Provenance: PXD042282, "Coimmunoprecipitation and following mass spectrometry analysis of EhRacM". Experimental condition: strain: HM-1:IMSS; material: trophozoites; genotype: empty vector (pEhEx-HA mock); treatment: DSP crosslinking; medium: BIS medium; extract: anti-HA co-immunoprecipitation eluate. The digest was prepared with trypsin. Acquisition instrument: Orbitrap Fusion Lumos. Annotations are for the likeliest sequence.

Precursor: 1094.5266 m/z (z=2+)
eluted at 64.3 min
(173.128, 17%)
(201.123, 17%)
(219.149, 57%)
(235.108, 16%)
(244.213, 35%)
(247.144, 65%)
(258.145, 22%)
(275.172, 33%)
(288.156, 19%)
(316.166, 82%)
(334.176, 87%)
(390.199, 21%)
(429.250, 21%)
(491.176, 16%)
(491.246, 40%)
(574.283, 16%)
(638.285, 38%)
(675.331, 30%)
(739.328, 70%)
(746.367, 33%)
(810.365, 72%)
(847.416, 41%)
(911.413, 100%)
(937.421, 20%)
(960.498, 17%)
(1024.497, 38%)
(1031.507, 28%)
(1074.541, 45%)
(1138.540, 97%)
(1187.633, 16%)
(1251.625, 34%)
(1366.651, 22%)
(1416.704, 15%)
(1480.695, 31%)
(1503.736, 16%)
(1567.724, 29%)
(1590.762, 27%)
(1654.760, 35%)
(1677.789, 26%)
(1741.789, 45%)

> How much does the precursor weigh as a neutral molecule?
(m/z − 1.00728) × 2 = 2187.039 Da.

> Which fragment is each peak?
275.172 -> y2, 390.199 -> y3, 491.246 -> y4, 638.285 -> y5, 739.328 -> y6, 810.365 -> y7, 911.413 -> y8, 1024.497 -> y9, 1138.540 -> y10, 1251.625 -> y11, 1366.651 -> y12, 1480.695 -> y13, 1567.724 -> y14, 1654.760 -> y15, 1741.789 -> y16, 247.144 -> b2, 334.176 -> b3, 937.421 -> b9, 258.145 -> y2-NH3, 574.283 -> y5-CH4SO, 675.331 -> y6-CH4SO, 746.367 -> y7-CH4SO, 847.416 -> y8-CH4SO, 960.498 -> y9-CH4SO, 1074.541 -> y10-CH4SO, 1187.633 -> y11-CH4SO, 1416.704 -> y13-CH4SO, 1503.736 -> y14-CH4SO, 1590.762 -> y15-CH4SO, 1677.789 -> y16-CH4SO, 316.166 -> b3-H2O, 429.250 -> b4-H2O, 219.149 -> a2, 173.128 -> internal SL-CO, 201.123 -> internal SL, 235.108 -> internal FS, 288.156 -> internal SLS

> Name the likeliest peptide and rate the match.
VFSLSSSNDINLTATM[Oxidation]TDQK [very high]

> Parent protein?
Protein TRANSPARENT TESTA GLABRA (EHI_105120, C4M117), residues 98 to 117.

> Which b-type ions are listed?
b2, b3 and b9.

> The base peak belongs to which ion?
Peak m/z 911.413 -> y8: the last 8 residues (TATMTDQK), charge 1+.

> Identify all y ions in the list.
y2, y3, y4, y5, y6, y7, y8, y9, y10, y11, y12, y13, y14, y15 and y16.